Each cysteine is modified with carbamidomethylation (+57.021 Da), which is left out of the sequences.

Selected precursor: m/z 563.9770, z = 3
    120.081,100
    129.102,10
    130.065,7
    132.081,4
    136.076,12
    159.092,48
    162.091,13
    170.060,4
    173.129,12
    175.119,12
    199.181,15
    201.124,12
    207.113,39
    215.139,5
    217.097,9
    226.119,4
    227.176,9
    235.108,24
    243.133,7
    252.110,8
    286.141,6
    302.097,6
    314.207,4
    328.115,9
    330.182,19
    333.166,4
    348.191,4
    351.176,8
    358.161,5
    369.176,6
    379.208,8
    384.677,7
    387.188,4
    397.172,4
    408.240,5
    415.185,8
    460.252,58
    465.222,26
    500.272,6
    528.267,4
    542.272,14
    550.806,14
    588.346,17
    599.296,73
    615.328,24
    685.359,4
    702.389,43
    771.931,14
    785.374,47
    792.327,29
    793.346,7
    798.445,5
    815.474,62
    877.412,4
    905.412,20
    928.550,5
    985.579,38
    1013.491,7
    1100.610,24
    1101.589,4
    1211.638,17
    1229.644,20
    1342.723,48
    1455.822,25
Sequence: FSLLEN[+0.9840]GILNKPSTR (prob. 99%)
Modifications: deamidation on N6
Theoretical neutral mass: 1688.9097 Da
Matched intensity: 64%
Cleavages seen: 12 of 14
Protein match: Pigment biosynthesis protein Ayg1 (SMACR_06814, A0A8S8ZN73)
Location: 399-413
Annotation: 175.119 is y1; 460.252 is y4; 588.346 is y5; 702.389 is y6; 815.474 is y7; 408.240 is y7²⁺; 928.550 is y8; 985.579 is y9; 1100.610 is y10; 550.806 is y10²⁺; 1229.644 is y11; 615.328 is y11²⁺; 1342.723 is y12; 1455.822 is y13; 771.931 is y14²⁺; 235.108 is b2; 348.191 is b3; 685.359 is y6-NH3; 798.445 is y7-NH3; 1211.638 is y11-H2O; 217.097 is b2-H2O; 330.182 is b3-H2O; 207.113 is a2; 173.129 is internal SL-CO; 199.181 is internal LL-CO; 201.124 is internal SL; 215.139 is internal LE-CO; 227.176 is internal LL; 243.133 is internal LE; 286.141 is internal N[+0.9840]GI; 302.097 is internal EN[+0.9840]G; 314.207 is internal SLL; 358.161 is internal LEN[+0.9840]; 415.185 is internal LEN[+0.9840]G; 120.081 is F immonium

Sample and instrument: The analysed material came from Sordaria macrospora. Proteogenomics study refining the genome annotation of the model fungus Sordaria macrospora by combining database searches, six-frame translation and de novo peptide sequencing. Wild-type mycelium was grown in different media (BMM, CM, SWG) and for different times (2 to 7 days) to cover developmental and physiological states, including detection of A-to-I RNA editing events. Sample details: strain: R19027 (wild type); genotype: wild type; genome: PRJNA391581; material: mycelium; time: 7 days; medium: BMM liquid medium; method: trypsin digestion, pH 8. Protein cleavage by trypsin.